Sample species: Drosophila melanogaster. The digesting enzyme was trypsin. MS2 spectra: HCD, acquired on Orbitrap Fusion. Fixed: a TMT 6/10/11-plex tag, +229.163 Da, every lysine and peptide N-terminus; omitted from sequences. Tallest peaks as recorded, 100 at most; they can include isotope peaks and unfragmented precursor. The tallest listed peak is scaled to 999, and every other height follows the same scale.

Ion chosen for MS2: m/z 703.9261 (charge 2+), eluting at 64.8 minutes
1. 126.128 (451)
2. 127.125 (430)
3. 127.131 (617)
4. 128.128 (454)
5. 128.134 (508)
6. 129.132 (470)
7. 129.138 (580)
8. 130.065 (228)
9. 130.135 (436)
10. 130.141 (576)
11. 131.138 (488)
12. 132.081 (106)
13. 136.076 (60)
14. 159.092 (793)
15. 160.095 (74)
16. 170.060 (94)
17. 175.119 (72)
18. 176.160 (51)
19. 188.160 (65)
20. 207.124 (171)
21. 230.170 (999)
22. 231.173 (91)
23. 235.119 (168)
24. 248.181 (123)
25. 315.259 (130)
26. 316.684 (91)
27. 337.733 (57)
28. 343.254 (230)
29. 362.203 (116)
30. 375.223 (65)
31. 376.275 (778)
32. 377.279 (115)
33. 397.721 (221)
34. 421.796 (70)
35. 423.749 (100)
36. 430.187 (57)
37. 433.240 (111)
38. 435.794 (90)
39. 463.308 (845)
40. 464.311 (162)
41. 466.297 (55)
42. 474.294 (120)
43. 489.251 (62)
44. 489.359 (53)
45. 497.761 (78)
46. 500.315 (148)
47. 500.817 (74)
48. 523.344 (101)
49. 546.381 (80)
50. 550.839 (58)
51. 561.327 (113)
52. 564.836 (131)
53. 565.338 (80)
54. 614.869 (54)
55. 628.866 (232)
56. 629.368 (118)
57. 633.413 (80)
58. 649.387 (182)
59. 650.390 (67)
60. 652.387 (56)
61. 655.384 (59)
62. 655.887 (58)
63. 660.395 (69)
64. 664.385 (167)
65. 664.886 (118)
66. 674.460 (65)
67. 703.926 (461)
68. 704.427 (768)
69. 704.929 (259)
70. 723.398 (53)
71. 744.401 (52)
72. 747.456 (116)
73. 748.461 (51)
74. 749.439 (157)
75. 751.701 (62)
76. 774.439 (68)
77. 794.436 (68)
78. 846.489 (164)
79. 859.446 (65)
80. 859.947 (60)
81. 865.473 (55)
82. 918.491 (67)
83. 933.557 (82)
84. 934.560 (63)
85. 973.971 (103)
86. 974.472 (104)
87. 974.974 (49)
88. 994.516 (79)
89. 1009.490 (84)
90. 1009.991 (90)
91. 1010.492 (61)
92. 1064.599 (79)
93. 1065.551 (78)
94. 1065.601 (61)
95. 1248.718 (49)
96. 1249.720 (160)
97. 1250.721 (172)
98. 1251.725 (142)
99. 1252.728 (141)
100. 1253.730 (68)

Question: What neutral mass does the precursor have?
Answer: 1405.838 Da, calculated as (m/z − 1.00728) × 2.

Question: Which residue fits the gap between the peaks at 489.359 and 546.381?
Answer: They sit 57.022 apart, and that matches glycine (G) (residue mass 57.021).

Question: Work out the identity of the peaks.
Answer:
| m/z | ion |
|---|---|
| 126.13 | reporter |
| 127.13 | reporter |
| 127.13 | reporter |
| 128.13 | reporter |
| 128.13 | reporter |
| 129.13 | reporter |
| 129.14 | reporter |
| 130.14 | reporter |
| 130.14 | reporter |
| 131.14 | reporter |
| 230.17 | whole tag |
| 231.17 | whole tag M+1 |
| 315.26 | a1+ |
| 343.25 | b1+ |
| 376.28 | y1+ |
| 377.28 | y1+ M+1 |
| 474.29 | b2+ |
| 489.36 | y2+ |
| 546.38 | y3+ |
| 561.33 | b3+ |
| 633.41 | y4+ |
| 660.40 | b4+ |
| 703.93 | prec++ |
| 704.43 | prec++ M+1 |
| 704.93 | prec++ M+2 |
| 747.46 | y5+ |
| 748.46 | y5+ M+1 |
| 774.44 | b5+ |
| 918.49 | b7+ |
| 933.56 | y7+ |
| 934.56 | y7+ M+1 |
| 1064.60 | y8+ |
| 1065.60 | y8+ M+1 |

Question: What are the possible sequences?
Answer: LMSVNSGIK (99%)

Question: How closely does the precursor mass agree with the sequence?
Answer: The error is +0.6 ppm relative to the theoretical m/z of 703.9257.

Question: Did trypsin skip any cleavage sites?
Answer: Missed cleavages: none.

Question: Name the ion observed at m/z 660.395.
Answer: The ion observed at m/z 660.395 is b4+. It represents the first 4 residues (LMSV), charge 1+.

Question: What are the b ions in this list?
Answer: b1, b2, b3, b4, b5 and b7.